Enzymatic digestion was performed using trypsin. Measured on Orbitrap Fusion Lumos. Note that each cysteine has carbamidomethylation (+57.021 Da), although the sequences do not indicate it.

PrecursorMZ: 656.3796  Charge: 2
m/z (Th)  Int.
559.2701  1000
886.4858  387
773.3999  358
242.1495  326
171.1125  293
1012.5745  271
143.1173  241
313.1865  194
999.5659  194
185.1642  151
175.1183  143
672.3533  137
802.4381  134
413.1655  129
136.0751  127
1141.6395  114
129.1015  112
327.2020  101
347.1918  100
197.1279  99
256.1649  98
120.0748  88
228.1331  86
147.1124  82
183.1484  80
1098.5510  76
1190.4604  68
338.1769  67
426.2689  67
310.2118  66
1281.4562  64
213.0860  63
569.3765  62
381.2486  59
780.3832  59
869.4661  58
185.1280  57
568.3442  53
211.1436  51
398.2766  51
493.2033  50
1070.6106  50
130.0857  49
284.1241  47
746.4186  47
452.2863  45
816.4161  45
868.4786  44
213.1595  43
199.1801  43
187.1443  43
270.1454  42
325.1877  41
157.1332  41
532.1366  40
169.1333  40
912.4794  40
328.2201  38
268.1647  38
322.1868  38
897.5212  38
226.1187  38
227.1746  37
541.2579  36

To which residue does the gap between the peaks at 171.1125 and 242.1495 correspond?
Between the peaks lies a gap of 71.0370, matching alanine (A), for which the residue mass is 71.0371.

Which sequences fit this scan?
1) AVAALLTIPDAEK, probability 99%

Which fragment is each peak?
129.1015: y1-H2O+, 130.0857: y1-NH3+, 143.1173: a2+, 147.1124: y1+, 157.1332: int. AL-CO, 171.1125: b2+, 183.1484: int. IP-CO, 185.1280: int. AL, 199.1801: int. LL-CO, 211.1436: int. IP, 213.0860: int. PD, 227.1746: int. LL, 242.1495: b3+, 256.1649: int. AAL, 284.1241: int. PDA, 310.2118: int. LLT-H2O, 313.1865: b4+, 328.2201: int. LLT, 347.1918: y3+, 398.2766: a5+, 413.1655: int. PDAE, 426.2689: b5+, 541.2579: y5-H2O+, 559.2701: y5+, 672.3533: y6+, 773.3999: y7+, 868.4786: y8-H2O+, 869.4661: y8-NH3+, 886.4858: y8+, 999.5659: y9+, 1070.6106: y10+, 1141.6395: y11+

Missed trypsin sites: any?
None.